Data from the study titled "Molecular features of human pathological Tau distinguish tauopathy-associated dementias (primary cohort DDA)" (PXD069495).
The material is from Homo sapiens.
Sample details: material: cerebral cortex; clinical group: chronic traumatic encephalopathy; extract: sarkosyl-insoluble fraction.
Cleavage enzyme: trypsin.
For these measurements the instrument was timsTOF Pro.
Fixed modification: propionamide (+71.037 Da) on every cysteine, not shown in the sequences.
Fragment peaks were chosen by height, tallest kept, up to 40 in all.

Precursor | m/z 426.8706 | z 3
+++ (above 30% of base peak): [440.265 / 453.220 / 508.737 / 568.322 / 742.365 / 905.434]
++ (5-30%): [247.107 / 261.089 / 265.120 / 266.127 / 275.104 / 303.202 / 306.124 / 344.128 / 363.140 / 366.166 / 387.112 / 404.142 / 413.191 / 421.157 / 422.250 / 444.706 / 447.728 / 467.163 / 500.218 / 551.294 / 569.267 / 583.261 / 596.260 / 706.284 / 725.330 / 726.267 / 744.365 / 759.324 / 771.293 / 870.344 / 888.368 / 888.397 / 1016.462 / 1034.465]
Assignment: LMEYCQHGVK, 0.99
Modified residues: only the fixed ones; Calculated monoisotopic mass: 1277.5897 Da; Share of listed intensity explained: 68%; Cleavages seen: 7 of 9; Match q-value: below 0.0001; Protein's organism: Homo sapiens; Residues whose order the peaks leave open: G8-K10
Explained peaks:
* 261.089 = int ME
* 266.127 = int QH
* 303.202 = y3
* 422.250 = y4-H2O
* 440.265 = y4
* 444.706 = y7-NH3^2+
* 453.220 = y7^2+
* 467.163 = int EYC
* 508.737 = y8-H2O^2+
* 551.294 = y5-NH3
* 568.322 = y5
* 583.261 = y9^2+
* 725.330 = y6-NH3
* 742.365 = y6
* 888.397 = y7-NH3
* 905.434 = y7
* 1016.462 = y8-H2O
* 1034.465 = y8